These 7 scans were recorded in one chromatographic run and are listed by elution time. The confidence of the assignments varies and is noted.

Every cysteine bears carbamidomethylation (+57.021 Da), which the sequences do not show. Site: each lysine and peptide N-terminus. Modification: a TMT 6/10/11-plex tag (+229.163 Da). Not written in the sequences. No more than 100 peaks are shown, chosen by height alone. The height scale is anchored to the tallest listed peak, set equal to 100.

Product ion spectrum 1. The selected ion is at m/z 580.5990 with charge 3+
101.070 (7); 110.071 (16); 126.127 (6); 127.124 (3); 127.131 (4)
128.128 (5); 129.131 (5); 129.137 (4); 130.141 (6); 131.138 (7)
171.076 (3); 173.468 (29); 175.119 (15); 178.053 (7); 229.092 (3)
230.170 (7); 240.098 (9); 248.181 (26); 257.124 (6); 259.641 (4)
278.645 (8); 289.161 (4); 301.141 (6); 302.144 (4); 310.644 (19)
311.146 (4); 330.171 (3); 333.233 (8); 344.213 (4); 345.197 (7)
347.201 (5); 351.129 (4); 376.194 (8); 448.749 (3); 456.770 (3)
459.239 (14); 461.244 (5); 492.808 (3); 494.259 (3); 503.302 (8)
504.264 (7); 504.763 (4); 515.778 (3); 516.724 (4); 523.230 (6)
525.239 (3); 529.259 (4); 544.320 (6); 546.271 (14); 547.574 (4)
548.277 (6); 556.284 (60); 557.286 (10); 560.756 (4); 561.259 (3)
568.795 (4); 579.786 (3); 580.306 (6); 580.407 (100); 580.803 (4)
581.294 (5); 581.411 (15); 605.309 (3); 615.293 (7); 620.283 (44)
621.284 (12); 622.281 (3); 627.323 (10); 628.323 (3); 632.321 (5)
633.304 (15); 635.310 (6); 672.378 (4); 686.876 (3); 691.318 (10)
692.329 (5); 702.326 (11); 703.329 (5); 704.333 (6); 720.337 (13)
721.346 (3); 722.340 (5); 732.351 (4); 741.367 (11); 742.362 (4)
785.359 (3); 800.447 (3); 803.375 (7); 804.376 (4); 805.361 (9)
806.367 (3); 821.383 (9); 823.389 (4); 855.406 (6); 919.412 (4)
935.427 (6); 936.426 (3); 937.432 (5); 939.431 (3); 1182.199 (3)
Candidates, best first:
1) N[Deamidated]NSSSTNNAPM[Oxidation]SNR [60%]
2) NN[Deamidated]SSSTNNAPM[Oxidation]SNR [35%]
The doubt is over which residue is modified.
Peak labels (best match): 556.284 -> y5-CH4SO, 620.283 -> y5, 310.644 -> y5++, 633.304 -> b4, 175.119 -> y1, 459.239 -> b2, 546.271 -> b3, 720.337 -> b5, 621.284 -> y5 isotope, 702.326 -> b5-H2O, 741.367 -> y7-CH4SO, 557.286 -> y5-CH4SO isotope, 691.318 -> y6, 627.323 -> y6-CH4SO, 805.361 -> y7, 821.383 -> b6, 278.645 -> y5-CH4SO++, 376.194 -> y3, 230.170 -> whole tag, 131.138 -> reporter ion, 803.375 -> b6-H2O, 615.293 -> b4-H2O, 345.197 -> b1, 126.127 -> reporter ion, 130.141 -> reporter ion, 523.230 -> y4, 935.427 -> b7, 855.406 -> y8-CH4SO, 703.329 -> b5-H2O isotope, 128.128 -> reporter ion, 129.131 -> reporter ion, 289.161 -> y2, 129.137 -> reporter ion, 127.131 -> reporter ion, 919.412 -> y8, 804.376 -> b6-H2O isotope, 311.146 -> y5++ isotope, 127.124 -> reporter ion, 628.323 -> y6-CH4SO isotope, 936.426 -> b7 isotope, 605.309 -> a4, 622.281 -> y5 2nd isotope, 806.367 -> y7 isotope, 721.346 -> b5 isotope

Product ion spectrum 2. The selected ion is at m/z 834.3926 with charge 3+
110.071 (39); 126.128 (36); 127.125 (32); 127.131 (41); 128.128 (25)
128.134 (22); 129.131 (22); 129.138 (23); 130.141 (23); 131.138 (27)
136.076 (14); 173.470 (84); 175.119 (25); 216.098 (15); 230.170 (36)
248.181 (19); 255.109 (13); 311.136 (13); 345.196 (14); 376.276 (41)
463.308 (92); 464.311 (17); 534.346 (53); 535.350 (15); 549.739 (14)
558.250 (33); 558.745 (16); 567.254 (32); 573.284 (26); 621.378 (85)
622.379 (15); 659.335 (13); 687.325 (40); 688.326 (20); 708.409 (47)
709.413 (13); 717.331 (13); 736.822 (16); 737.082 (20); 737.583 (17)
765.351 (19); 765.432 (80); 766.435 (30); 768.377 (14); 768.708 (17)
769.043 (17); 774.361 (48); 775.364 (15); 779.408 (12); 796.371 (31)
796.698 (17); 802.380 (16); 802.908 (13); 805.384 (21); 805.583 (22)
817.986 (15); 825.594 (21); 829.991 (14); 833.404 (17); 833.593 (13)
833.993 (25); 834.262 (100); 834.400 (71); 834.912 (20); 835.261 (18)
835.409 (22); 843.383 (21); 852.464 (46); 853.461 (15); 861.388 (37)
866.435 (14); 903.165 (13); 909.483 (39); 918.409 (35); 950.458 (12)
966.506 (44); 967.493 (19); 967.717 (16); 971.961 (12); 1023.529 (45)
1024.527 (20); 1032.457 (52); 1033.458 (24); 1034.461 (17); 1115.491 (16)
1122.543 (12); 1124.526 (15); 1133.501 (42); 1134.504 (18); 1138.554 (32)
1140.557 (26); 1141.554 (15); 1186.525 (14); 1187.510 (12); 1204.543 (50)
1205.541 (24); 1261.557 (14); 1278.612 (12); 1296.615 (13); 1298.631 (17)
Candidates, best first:
1) DNNNSSGNTAGTN[Deamidated]GGGSGSSASK selected as M+1 [90%]
Peak labels: 463.308 -> y2, 621.378 -> y4, 765.432 -> y6, 534.346 -> y3, 1032.457 -> b8, 1204.543 -> b10, 774.361 -> b5, 708.409 -> y5, 852.464 -> y7, 1023.529 -> y10, 966.506 -> y9, 1133.501 -> b9, 376.276 -> y1, 127.131 -> reporter ion, 687.325 -> b4, 909.483 -> y8, 861.388 -> b6, 230.170 -> whole tag, 126.128 -> reporter ion, 918.409 -> b7, 1138.554 -> y11, 127.125 -> reporter ion, 766.435 -> y6 isotope, 131.138 -> reporter ion, 573.284 -> b3, 128.128 -> reporter ion, 1033.458 -> b8 isotope, 1205.541 -> b10 isotope, 129.138 -> reporter ion, 130.141 -> reporter ion, 129.131 -> reporter ion, 128.134 -> reporter ion, 843.383 -> b6-H2O, 688.326 -> b4 isotope, 1024.527 -> y10 isotope, 1134.504 -> b9 isotope, 464.311 -> y2 isotope, 1034.461 -> b8 2nd isotope, 1115.491 -> b9-H2O, 535.350 -> y3 isotope, 622.379 -> y4 isotope, 853.461 -> y7 isotope, 775.364 -> b5 isotope, 216.098 -> int. NT, 1186.525 -> b10-H2O, 1261.557 -> b11, 345.196 -> b1, 709.413 -> y5 isotope, 1296.615 -> y13, 659.335 -> a4, 1278.612 -> y13-H2O, 1187.510 -> b10-NH3

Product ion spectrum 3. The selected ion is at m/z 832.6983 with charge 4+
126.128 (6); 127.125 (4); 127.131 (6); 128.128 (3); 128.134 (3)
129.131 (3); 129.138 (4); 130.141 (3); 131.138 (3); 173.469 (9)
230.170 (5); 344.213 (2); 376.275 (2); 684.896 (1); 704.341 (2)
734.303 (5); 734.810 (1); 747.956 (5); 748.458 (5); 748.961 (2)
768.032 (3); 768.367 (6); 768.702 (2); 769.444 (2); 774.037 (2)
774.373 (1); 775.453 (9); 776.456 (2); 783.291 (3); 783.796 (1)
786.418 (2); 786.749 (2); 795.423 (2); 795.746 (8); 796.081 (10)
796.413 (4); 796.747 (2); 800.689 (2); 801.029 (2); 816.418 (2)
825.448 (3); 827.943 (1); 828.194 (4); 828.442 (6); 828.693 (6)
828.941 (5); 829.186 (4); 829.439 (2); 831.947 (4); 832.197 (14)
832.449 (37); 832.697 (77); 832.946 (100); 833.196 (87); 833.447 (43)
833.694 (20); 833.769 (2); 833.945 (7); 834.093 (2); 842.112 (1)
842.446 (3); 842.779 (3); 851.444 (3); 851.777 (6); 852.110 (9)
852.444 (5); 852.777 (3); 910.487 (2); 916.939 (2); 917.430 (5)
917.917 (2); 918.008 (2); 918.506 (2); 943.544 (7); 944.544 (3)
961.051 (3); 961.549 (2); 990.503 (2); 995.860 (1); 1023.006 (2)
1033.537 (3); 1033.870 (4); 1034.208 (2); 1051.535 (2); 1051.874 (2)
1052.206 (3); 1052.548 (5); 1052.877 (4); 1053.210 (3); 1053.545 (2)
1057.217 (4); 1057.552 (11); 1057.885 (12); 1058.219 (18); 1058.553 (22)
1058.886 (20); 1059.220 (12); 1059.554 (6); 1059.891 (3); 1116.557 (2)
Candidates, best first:
1) NQQQ[Deamidated]SSSSSSRPSQNPPKPAPSSQK [60%]
2) NQQ[Deamidated]QSSSSSSRPSQNPPKPAPSSQK [35%]
3) NQ[Deamidated]QQSSSSSSRPSQNPPKPAPSSQK [5%]
The doubt is over which residue is modified.
Peak labels (best match): 832.946 -> prec++++ isotope, 833.196 -> prec++++ 2nd isotope, 832.697 -> prec++++, 833.447 -> prec++++ 3rd isotope, 796.081 -> b18+++ isotope, 775.453 -> y5, 852.110 -> b20+++ isotope, 795.746 -> b18+++, 943.544 -> y7, 828.442 -> prec-NH3++++, 851.777 -> b20+++, 127.131 -> reporter ion, 126.128 -> reporter ion, 828.693 -> prec-NH3++++ isotope, 230.170 -> whole tag, 852.444 -> b20+++ 2nd isotope, 747.956 -> y10++, 748.458 -> y10++ isotope, 917.430 -> b15++, 828.941 -> prec-NH3++++ 2nd isotope, 828.194 -> prec-H2O++++, 127.125 -> reporter ion, 796.413 -> b18+++ 2nd isotope, 829.186 -> prec-NH3++++ 3rd isotope, 129.138 -> reporter ion, 130.141 -> reporter ion, 131.138 -> reporter ion, 944.544 -> y7 isotope, 128.134 -> reporter ion, 961.051 -> y14++, 852.777 -> b20+++ 3rd isotope, 128.128 -> reporter ion, 129.131 -> reporter ion, 776.456 -> y5 isotope, 961.549 -> y14++ isotope, 704.341 -> b11++, 796.747 -> b18+++ 3rd isotope, 376.275 -> y1, 748.961 -> y10++ 2nd isotope, 816.418 -> b5, 344.213 -> b1

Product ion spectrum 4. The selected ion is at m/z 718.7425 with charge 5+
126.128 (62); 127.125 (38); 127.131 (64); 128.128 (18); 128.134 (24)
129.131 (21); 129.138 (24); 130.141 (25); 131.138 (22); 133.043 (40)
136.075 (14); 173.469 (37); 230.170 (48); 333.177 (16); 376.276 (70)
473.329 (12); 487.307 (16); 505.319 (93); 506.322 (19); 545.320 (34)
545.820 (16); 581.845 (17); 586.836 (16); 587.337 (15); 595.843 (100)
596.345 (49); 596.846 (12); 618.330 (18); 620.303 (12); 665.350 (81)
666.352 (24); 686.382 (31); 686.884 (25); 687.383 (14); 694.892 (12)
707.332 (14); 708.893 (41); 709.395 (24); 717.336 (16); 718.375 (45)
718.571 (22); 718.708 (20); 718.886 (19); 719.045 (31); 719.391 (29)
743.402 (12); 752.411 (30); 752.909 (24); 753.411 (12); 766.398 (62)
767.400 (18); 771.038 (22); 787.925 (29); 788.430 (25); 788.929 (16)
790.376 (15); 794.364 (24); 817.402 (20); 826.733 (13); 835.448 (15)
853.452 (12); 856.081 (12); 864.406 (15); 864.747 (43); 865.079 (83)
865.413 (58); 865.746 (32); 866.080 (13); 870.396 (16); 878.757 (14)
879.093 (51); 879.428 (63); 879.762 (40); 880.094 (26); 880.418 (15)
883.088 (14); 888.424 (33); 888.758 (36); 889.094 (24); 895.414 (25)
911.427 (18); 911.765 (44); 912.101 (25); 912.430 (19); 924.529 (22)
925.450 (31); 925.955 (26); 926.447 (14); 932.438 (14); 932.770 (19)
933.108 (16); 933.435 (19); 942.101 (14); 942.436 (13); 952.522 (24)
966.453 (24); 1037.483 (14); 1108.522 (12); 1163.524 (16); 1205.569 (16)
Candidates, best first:
1) ASTENKTPESACDCGSRPANACTCEK selected as M+1 [99%]
Peak labels: 595.843 -> b7++, 505.319 -> y2, 865.079 -> b20+++ isotope, 665.350 -> y3, 376.276 -> y1, 127.131 -> reporter ion, 766.398 -> y4, 126.128 -> reporter ion, 865.413 -> b20+++ 2nd isotope, 596.345 -> b7++ isotope, 230.170 -> whole tag, 864.747 -> b20+++, 708.893 -> b9++, 133.043 -> immonium C(cam), 127.125 -> reporter ion, 888.758 -> b21+++ isotope, 545.320 -> b6++, 888.424 -> b21+++, 865.746 -> b20+++ 3rd isotope, 925.450 -> b13++, 752.411 -> b10++, 787.925 -> b11++, 925.955 -> b13++ isotope, 130.141 -> reporter ion, 788.430 -> b11++ isotope, 709.395 -> b9++ isotope, 889.094 -> b21+++ 2nd isotope, 129.138 -> reporter ion, 128.134 -> reporter ion, 666.352 -> y3 isotope, 752.909 -> b10++ isotope, 131.138 -> reporter ion, 129.131 -> reporter ion, 506.322 -> y2 isotope, 618.330 -> b4, 767.400 -> y4 isotope, 128.128 -> reporter ion, 545.820 -> b6++ isotope, 870.396 -> y13++, 788.929 -> b11++ 2nd isotope, 487.307 -> y2-H2O, 333.177 -> y3++, 586.836 -> b7-H2O++, 790.376 -> y12++, 587.337 -> b7-H2O++ isotope, 826.733 -> b19+++, 753.411 -> b10++ 2nd isotope, 596.846 -> b7++ 2nd isotope, 743.402 -> b10-H2O++

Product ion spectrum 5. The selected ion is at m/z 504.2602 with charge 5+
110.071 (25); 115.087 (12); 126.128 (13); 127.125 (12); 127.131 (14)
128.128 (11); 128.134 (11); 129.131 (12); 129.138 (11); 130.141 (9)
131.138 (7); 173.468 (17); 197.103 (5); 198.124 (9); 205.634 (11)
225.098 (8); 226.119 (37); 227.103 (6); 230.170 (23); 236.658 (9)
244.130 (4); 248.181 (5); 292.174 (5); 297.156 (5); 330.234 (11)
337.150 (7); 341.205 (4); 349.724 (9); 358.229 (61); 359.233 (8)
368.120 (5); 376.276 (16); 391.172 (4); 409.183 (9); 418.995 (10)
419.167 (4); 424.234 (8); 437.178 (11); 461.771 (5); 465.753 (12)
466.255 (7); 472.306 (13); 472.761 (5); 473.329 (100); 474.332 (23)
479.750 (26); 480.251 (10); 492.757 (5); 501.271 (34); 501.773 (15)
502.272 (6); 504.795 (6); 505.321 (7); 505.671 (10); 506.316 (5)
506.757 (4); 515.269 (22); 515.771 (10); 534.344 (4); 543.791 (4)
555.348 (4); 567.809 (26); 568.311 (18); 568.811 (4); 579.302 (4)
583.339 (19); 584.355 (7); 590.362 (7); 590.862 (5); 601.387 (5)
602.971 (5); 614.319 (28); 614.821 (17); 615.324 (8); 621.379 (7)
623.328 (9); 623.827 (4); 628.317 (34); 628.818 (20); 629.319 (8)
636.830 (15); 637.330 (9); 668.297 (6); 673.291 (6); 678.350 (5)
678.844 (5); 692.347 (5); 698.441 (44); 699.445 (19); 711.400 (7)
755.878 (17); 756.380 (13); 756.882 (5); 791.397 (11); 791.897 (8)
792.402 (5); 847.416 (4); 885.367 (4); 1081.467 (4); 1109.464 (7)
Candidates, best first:
1) QPQQPQAPEQPDSHPQPK with a sodium ion in place of a proton (+21.982 Da); the site is not settled [90%]
Peak labels: 473.329 -> y2, 358.229 -> b1, 698.441 -> y4, 226.119 -> int. PQ, 567.809 -> y8++, 110.071 -> immonium H, 474.332 -> y2 isotope, 230.170 -> whole tag, 699.445 -> y4 isotope, 583.339 -> b3, 568.311 -> y8++ isotope, 755.878 -> y11++, 376.276 -> y1, 127.131 -> reporter ion, 756.380 -> y11++ isotope, 126.128 -> reporter ion, 127.125 -> reporter ion, 129.131 -> reporter ion, 330.234 -> a1, 437.178 -> int. PDSH, 128.128 -> reporter ion, 791.397 -> y12++, 129.138 -> reporter ion, 128.134 -> reporter ion, 623.328 -> y9-NH3++, 198.124 -> int. PQ-CO, 130.141 -> reporter ion, 349.724 -> y4++, 225.098 -> int. SH, 359.233 -> b1 isotope, 791.897 -> y12++ isotope, 131.138 -> reporter ion, 711.400 -> b4, 673.291 -> int. PQAPE[Cation:Na]Q, 602.971 -> y14+++, 297.156 -> int. PQA, 792.402 -> y12++ 2nd isotope, 461.771 -> y6++, 756.882 -> y11++ 2nd isotope, 197.103 -> int. SH-CO, 601.387 -> y3, 568.811 -> y8++ 2nd isotope, 555.348 -> a3, 623.827 -> y9-NH3++ isotope

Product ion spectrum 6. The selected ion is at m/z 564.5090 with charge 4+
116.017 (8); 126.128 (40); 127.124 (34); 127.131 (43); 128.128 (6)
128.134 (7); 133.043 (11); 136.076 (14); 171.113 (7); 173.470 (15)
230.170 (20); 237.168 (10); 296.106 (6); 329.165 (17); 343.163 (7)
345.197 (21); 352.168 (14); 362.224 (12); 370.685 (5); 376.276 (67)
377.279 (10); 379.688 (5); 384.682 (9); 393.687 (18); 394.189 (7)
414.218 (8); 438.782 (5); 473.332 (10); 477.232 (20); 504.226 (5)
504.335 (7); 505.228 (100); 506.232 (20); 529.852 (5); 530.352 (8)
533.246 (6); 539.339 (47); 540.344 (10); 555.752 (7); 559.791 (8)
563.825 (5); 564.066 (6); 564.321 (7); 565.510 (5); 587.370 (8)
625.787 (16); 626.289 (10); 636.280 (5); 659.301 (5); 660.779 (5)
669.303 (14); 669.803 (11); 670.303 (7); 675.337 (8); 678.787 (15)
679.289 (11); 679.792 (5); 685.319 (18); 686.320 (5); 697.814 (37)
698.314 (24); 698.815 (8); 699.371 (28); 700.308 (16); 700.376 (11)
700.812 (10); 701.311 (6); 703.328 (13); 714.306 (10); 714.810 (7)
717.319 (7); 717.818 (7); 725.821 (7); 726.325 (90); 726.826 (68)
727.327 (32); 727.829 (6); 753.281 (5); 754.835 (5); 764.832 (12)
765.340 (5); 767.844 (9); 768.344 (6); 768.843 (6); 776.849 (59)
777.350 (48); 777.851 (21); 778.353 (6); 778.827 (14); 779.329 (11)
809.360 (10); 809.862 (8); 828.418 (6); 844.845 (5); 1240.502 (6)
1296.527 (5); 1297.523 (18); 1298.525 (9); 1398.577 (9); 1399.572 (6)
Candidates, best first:
1) DCPTTGGSGQSGAECYK with a sodium ion in place of a proton (+21.982 Da); the site is not settled [90%]
Peak labels: 505.228 -> b2, 726.325 -> y12++, 726.826 -> y12++ isotope, 376.276 -> y1, 776.849 -> y13++, 777.350 -> y13++ isotope, 539.339 -> y2, 127.131 -> reporter ion, 126.128 -> reporter ion, 697.814 -> y11++, 127.124 -> reporter ion, 727.327 -> y12++ 2nd isotope, 699.371 -> y3, 698.314 -> y11++ isotope, 345.197 -> b1, 777.851 -> y13++ 2nd isotope, 506.232 -> b2 isotope, 477.232 -> a2, 230.170 -> whole tag, 685.319 -> b4-H2O, 625.787 -> y9++, 136.076 -> immonium Y, 669.303 -> y10++, 703.328 -> b4, 133.043 -> immonium C(cam), 669.803 -> y10++ isotope, 700.376 -> y3 isotope, 377.279 -> y1 isotope, 540.344 -> y2 isotope, 626.289 -> y9++ isotope, 767.844 -> y13-H2O++, 698.815 -> y11++ 2nd isotope, 675.337 -> a4, 128.134 -> reporter ion, 717.319 -> y12-H2O++, 717.818 -> y12-H2O++ isotope, 670.303 -> y10++ 2nd isotope, 727.829 -> y12++ 3rd isotope, 768.344 -> y13-H2O++ isotope, 778.353 -> y13++ 3rd isotope, 128.128 -> reporter ion, 533.246 -> y7++, 768.843 -> y13-H2O++ 2nd isotope, 686.320 -> b4-H2O isotope

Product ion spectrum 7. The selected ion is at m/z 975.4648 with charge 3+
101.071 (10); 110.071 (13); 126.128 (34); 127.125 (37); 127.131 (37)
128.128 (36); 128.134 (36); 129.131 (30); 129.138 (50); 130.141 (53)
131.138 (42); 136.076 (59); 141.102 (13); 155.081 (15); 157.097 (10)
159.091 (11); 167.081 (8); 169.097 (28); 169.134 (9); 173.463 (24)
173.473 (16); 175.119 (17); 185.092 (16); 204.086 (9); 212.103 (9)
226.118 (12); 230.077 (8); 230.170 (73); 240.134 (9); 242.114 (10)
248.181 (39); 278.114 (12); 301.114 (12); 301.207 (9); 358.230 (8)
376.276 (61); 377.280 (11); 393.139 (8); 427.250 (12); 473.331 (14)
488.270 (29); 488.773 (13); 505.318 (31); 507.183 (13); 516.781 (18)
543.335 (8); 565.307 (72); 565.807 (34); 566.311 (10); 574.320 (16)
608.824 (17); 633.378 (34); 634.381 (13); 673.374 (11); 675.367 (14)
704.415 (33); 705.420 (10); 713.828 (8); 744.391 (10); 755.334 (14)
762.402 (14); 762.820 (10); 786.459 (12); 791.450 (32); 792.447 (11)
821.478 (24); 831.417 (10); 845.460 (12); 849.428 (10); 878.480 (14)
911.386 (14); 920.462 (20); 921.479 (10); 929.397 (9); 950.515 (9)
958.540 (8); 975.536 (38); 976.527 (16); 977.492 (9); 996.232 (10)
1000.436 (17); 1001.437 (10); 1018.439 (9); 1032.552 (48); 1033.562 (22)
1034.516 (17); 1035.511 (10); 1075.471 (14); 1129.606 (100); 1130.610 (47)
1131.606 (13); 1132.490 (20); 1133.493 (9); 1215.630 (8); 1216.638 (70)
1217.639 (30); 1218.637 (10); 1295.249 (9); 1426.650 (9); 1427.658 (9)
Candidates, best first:
1) AGS[Phospho]FTSSAGGYNDAISPGPSSAQEK [98%]
Peak labels: 1129.606 -> y9, 230.170 -> whole tag, 565.307 -> y9++, 1216.638 -> y10, 376.276 -> y1, 136.076 -> immonium Y, 130.141 -> reporter ion, 129.138 -> reporter ion, 1032.552 -> y8, 1130.610 -> y9 isotope, 131.138 -> reporter ion, 127.125 -> reporter ion, 127.131 -> reporter ion, 128.134 -> reporter ion, 128.128 -> reporter ion, 565.807 -> y9++ isotope, 633.378 -> y3, 126.128 -> reporter ion, 704.415 -> y4, 791.450 -> y5, 505.318 -> y2, 129.131 -> reporter ion, 1217.639 -> y10 isotope, 488.270 -> y7++, 1033.562 -> y8 isotope, 1132.490 -> b10, 920.462 -> b8-H3PO4, 516.781 -> y8++, 1034.516 -> b10-H3PO4, 1000.436 -> b8-H2O, 608.824 -> y10++, 185.092 -> int. SP, 574.320 -> b4-H3PO4, 155.081 -> int. PG, 1075.471 -> b9, 878.480 -> y6, 675.367 -> b5-H3PO4, 762.402 -> b6-H3PO4, 755.334 -> b5-H2O, 634.381 -> y3 isotope, 1131.606 -> y9 2nd isotope, 488.773 -> y7++ isotope, 301.114 -> int. NDA, 278.114 -> int. YN, 427.250 -> b3-H3PO4, 377.280 -> y1 isotope, 792.447 -> y5 isotope, 849.428 -> b7-H3PO4, 1035.511 -> b10-H3PO4 isotope, 705.420 -> y4 isotope, 157.097 -> int. SP-CO, 1001.437 -> b8-H2O isotope, 242.114 -> int. SPG, 1218.637 -> y10 2nd isotope, 101.071 -> immonium Q, 566.311 -> y9++ 2nd isotope, 929.397 -> b7-H2O, 1133.493 -> b10 isotope, 1426.650 -> b13-H3PO4, 977.492 -> b9-H3PO4, 301.207 -> b1, 1018.439 -> b8, 1427.658 -> b13-H3PO4 isotope, 393.139 -> int. YND, 358.230 -> b2, 230.077 -> int. ND, 167.081 -> int. SP-H2O

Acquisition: The sample analysed here came from Thermochaetoides thermophila. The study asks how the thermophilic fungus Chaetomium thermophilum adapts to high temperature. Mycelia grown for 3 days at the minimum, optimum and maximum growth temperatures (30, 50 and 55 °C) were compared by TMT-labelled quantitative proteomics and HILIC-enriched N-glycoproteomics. Recorded for this sample: strain: CGMCC 3.17990; material: mycelium; medium: CCM medium; time: 3 days growth; temperature: 30, 50 and 55 °C mixed in one TMT set; fraction: 3. The proteins had been digested by trypsin. Fragment spectra were generated by HCD and measured on Q Exactive Plus.